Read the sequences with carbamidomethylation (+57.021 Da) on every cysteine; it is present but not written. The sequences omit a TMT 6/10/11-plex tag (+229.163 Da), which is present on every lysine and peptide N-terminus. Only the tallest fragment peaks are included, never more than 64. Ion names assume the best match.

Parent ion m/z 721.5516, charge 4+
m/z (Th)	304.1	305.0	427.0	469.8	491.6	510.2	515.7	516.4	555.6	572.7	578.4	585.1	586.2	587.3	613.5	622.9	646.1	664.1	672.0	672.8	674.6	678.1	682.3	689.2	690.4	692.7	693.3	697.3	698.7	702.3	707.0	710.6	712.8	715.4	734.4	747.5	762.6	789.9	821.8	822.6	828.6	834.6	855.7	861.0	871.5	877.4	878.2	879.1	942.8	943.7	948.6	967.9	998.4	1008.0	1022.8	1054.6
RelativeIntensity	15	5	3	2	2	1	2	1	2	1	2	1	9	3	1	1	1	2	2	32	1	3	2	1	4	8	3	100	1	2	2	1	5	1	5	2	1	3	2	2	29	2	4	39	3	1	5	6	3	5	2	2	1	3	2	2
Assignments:
- 304.1: y2 +ER
- 1054.6: b7
- 942.8: b14²⁺
- 861.0: b19³⁺
- 515.7: y8-H3PO4²⁺
- 586.2: b3 or b13³⁺
- 697.3: prec-H3PO4⁴⁺
Plausible peptides:
- QLDHESDDADREDEERS(+79.97)QDER (98%)
Modifications: phosphorylation on S17; Elemental formula: C106[13C]4H173N35[15N]O53P; Calculated monoisotopic mass: 2882.1791 Da; Matched intensity: 49%; Cleavages seen: 3 of 20; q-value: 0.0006; Protein: DmX-like protein 2 (Dmxl2, Q8BPN8); Residues: 418-438; Order not fixed by the main ion series: Q1-D7, D8-E14, E15-D19, E20-R21

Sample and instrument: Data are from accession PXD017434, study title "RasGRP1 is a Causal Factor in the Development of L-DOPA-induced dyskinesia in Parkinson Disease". Sample source (organism): Mus musculus. Digestion: trypsin. Recorded with CID fragmentation (instrument: Orbitrap Fusion). Low-resolution MS/MS; allow 0.5 m/z on fragment masses.